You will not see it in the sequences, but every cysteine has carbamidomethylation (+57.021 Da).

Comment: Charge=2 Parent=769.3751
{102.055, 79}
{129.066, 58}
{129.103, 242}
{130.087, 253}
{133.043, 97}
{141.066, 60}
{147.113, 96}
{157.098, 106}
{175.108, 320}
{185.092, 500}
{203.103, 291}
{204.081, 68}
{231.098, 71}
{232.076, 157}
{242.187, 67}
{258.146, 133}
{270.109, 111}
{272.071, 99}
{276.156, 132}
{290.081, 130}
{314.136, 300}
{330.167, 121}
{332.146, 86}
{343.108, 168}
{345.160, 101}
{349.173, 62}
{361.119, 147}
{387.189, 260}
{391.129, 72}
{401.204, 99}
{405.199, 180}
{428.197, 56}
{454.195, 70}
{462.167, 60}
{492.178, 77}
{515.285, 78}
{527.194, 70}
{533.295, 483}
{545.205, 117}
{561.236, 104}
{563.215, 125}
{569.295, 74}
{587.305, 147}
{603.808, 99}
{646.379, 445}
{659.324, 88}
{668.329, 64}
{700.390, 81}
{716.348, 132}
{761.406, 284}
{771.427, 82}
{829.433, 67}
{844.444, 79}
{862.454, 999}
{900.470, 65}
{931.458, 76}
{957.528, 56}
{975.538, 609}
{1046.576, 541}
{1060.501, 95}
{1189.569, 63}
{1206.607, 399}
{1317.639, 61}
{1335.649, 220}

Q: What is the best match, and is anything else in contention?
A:
- TTECAITDIKEEK: 99%

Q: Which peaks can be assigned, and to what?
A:
  102.055 E immonium
  129.103 y1-H2O
  130.087 y1-NH3
  133.043 C(cam) immonium
  147.113 y1
  175.108 a2
  185.092 b2-H2O
  203.103 b2
  204.081 int(CA-CO)
  231.098 int(TE)
  232.076 int(CA)
  242.187 int(IK)
  258.146 y2-H2O
  272.071 int(EC-H2O)
  276.156 y2
  290.081 int(EC)
  314.136 b3-H2O
  330.167 int(ITD)
  332.146 b3
  343.108 int(ECA-H2O)
  345.160 int(CAI)
  361.119 int(ECA)
  387.189 y3-H2O
  391.129 int(TEC)
  401.204 int(AITD)
  405.199 y3
  462.167 int(TECA)
  492.178 b4
  515.285 y4-H2O
  533.295 y4
  545.205 b5-H2O
  563.215 b5
  603.808 y10++
  646.379 y5
  659.324 y11-H2O++
  668.329 y11++
  761.406 y6
  844.444 y7-H2O
  862.454 y7
  957.528 y8-H2O
  975.538 y8
  1046.576 y9
  1206.607 y10
  1317.639 y11-H2O
  1335.649 y11

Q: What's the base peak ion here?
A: m/z 862.454 is identified as y7, representing the last 7 residues (TDIKEEK), charge 1+.

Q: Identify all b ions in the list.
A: b2, b3, b4 and b5.

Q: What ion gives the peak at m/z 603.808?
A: m/z 603.808 is y10++: the last 10 residues (CAITDIKEEK), charge 2+.